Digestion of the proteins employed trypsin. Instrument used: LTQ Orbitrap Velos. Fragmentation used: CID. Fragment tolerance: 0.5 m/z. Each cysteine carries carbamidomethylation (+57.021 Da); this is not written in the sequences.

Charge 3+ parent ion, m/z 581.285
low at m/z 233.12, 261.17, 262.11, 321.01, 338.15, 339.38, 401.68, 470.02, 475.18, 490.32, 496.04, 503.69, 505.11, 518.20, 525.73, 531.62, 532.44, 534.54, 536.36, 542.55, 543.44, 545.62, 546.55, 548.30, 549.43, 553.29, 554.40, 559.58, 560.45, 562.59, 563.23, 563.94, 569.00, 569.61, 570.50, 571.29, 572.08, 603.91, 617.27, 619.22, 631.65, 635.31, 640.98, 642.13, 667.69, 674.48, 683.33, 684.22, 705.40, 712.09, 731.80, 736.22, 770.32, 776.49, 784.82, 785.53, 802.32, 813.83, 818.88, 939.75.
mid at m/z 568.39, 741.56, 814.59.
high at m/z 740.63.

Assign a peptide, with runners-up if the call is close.
ATFSEVTGFGANPTNTK, probability 99%

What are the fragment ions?
338.15 -> y6(2+), 536.36 -> b5, 554.40 -> y11(2+), 560.45 -> y5, 603.91 -> y12(2+), 635.31 -> b6, 674.48 -> y6, 712.09 -> y14(2+)

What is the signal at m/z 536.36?
Ion: b5. m/z: 536.36. Corresponds to the first 5 residues (ATFSE), charge 1+.

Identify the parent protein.
Carboxylic ester hydrolase (BN1708_008847, A0A0G4NBK2), residues 25 to 41 (shared; other genes: 3).

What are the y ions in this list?
y5, y6, y11, y12 and y14.

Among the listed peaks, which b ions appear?
b5 and b6.